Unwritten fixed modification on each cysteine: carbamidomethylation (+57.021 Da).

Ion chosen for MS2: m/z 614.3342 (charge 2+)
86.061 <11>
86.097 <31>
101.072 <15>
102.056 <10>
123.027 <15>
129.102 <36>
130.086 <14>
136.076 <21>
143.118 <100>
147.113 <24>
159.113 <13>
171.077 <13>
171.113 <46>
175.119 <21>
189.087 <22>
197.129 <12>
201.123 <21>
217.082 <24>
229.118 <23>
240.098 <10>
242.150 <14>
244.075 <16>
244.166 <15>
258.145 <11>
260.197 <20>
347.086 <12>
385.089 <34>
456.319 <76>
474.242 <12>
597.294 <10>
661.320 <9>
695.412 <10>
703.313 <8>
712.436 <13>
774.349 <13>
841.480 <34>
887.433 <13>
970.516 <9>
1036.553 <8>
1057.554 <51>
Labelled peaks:
y1 +K 147.113
y2 +L 260.197
y4 +PV 456.319
y6 +QQ 712.436
y7 +E 841.480
y8 +E 970.516
y9 +S 1057.554
b2 +AV 171.113
b3 +S 258.145
y1-H2O 129.102
y1-NH3 130.086
y6-NH3 695.412
a2 143.118
internal SE-CO 189.087
internal PV 197.129
internal SE 217.082
immonium L/I 86.097
immonium Q 101.072
immonium E 102.056
Sequences that fit: {"AVSEEQQPVLK": 0.99}
Modified residues: none; Chemical formula: C53H90N14O19; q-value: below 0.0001; Observed mass: 1226.654 Da

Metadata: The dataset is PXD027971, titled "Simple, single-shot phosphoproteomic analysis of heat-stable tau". Organisms in this study: Macaca mulatta and Rattus norvegicus. The sample: material: dorsolateral prefrontal cortex; time: 19.5 years of age; age group: aged, low tau phosphorylation; extract: heat-stable fraction, total lysate (unenriched). Proteins were digested with trypsin. Data acquired on Q Exactive.